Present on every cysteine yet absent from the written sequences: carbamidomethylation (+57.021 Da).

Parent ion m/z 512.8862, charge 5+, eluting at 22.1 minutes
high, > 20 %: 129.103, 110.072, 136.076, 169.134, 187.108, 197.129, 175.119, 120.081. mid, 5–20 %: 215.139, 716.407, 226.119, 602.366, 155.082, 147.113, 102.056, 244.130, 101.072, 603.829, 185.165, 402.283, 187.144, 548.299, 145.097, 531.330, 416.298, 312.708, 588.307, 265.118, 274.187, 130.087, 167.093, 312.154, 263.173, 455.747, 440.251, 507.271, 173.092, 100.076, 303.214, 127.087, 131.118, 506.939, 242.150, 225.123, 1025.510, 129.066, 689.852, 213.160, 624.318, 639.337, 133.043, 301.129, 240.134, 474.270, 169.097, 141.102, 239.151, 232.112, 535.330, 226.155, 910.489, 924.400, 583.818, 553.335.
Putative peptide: PVDKIVLQKYHTIN[Deamidated]GHNAEVRK
Posterior probability: 98%
Competing matches: n/a
Formula: C114H186N34O33
Error: +1.0 ppm
Share of listed intensity explained: 50%
Bond coverage: 12 of 21
Protein match: Heterogeneous nuclear ribonucleoproteins A2/B1 (HNRNPA2B1, P22626)
Location: 165-186
Species: Homo sapiens
Neutral mass: 2559.395 Da
What each peak is:
101.072,immonium Q
102.056,immonium E
110.072,immonium H
129.103,y1-H2O
130.087,y1-NH3
136.076,immonium Y
147.113,y1
169.134,a2
197.129,b2
303.214,y2
312.154,b3
402.283,y3
440.251,b4
455.747,y8²⁺
531.330,y4
535.330,b5-H2O
553.335,b5
602.366,y5
716.407,y6
910.489,y8
1025.510,y9

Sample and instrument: The origin of the sample is Homo sapiens. Conditions of this sample: material: peripheral blood mononuclear cells; treatment: inflammatory stimulation; extract: nuclear proteins; method: Q Exactive LC-MS/MS. The fragments were produced by HCD.